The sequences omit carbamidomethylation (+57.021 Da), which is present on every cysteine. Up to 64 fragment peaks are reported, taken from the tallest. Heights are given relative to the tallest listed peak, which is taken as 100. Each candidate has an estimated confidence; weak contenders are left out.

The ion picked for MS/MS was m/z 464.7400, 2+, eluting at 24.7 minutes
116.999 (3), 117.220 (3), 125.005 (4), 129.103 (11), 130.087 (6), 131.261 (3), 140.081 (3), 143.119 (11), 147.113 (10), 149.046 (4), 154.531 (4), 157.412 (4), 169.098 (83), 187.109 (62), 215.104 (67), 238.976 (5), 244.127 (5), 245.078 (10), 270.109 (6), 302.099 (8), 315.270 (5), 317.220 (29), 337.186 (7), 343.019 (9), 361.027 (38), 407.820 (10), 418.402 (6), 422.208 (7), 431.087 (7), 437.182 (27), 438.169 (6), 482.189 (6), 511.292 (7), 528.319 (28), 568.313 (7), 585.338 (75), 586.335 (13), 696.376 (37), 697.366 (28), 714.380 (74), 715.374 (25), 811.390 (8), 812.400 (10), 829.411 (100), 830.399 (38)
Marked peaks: 129.103 = y1-H2O+, 130.087 = y1-NH3+, 147.113 = y1+, 187.109 = a2+, 215.104 = b2+, 245.078 = internal-DE, 302.099 = internal-DEG, 317.220 = y3+, 511.292 = y5-NH3+, 528.319 = y5+, 568.313 = y6-NH3+, 585.338 = y6+, 696.376 = y7-H2O+, 714.380 = y7+, 829.411 = y8+
Likeliest peptide: VDEGPNGLK
Assignment confidence: 90%
Not ruled out: none found
Elemental formula: C39H65N11O15
Monoisotopic mass: 927.4662 Da
Mass error: -0.8 ppm
Backbone bonds with an ion: 6 of 8
From protein: Glycerol-3-phosphate dehydrogenase [NAD(+)], cytoplasmic (GPD1, P21695)
Taxon: Homo sapiens
Residues the ladder does not order: P5-N6, G7-L8

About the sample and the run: Source organism: Homo sapiens. Fragmented using HCD.